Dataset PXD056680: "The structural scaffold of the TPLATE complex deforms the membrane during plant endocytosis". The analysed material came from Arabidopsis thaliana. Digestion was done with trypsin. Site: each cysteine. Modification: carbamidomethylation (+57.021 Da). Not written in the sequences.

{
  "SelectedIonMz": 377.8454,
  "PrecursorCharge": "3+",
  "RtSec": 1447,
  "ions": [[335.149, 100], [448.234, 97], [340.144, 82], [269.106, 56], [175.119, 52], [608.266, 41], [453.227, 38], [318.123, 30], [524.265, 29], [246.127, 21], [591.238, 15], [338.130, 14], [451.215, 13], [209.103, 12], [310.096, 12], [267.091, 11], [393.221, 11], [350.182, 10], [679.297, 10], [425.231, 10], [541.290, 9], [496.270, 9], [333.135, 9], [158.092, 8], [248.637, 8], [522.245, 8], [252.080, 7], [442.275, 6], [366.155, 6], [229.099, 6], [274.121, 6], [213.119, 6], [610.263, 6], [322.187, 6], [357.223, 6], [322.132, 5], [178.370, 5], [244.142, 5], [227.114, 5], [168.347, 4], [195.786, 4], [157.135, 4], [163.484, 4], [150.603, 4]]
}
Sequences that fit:
1) MHALACICR	almost certain
Modifications: only the fixed ones
Molecular formula: C45H78N16O12S3
Calculated mass: 1130.5147 Da
Error: -0.3 ppm
Intensity explained: 79%
Bond coverage: 7 of 8
Neutral mass: 1130.514 Da
Fragment assignments: 335.149 [y2+], 448.234 [y3+], 340.144 [b3+], 269.106 [b2+], 175.119 [y1+], 608.266 [y4+], 453.227 [b4+], 318.123 [y2-NH3+], 524.265 [b5+], 246.127 [int CI-CO], 591.238 [y4-NH3+], 209.103 [int HA], 393.221 [int HALA], 679.297 [y5+], 425.231 [a4+], 496.270 [a5+], 158.092 [y1-NH3+], 274.121 [int CI], 322.187 [int HAL], 322.132 [b3-H2O+], 227.114 [b4++]